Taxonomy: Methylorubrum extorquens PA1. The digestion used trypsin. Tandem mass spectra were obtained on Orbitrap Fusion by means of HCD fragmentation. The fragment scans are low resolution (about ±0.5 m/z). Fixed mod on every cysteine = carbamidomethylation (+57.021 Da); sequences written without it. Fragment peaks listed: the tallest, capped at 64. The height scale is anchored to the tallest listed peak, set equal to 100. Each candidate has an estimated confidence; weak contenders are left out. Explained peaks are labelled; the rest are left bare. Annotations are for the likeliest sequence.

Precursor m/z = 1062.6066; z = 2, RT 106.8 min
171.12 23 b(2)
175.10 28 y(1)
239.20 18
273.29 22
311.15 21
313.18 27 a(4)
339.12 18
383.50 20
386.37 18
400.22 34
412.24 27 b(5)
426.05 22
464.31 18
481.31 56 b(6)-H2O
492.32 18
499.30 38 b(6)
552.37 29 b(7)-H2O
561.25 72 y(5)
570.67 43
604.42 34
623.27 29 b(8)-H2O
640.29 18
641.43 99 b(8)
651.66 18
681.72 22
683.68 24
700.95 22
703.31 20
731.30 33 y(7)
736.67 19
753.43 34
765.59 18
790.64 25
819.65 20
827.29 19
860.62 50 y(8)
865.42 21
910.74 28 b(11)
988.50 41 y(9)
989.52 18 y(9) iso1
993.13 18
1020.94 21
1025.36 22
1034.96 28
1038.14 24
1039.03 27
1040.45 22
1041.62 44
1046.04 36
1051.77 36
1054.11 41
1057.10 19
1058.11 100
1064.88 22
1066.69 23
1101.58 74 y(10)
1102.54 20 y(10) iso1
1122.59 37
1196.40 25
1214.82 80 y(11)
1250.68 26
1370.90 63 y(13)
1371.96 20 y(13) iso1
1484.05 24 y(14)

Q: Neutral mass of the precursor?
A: Evaluating 2 × (m/z − 1.00728) gives 2123.199 Da.

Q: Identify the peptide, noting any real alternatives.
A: GIVAASAAIGVLLQEGIGDTIR
Confidence: almost certain

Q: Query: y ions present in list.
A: y1, y5, y7, y8, y9, y10, y11, y13 and y14.

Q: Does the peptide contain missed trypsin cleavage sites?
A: Missed sites: 0.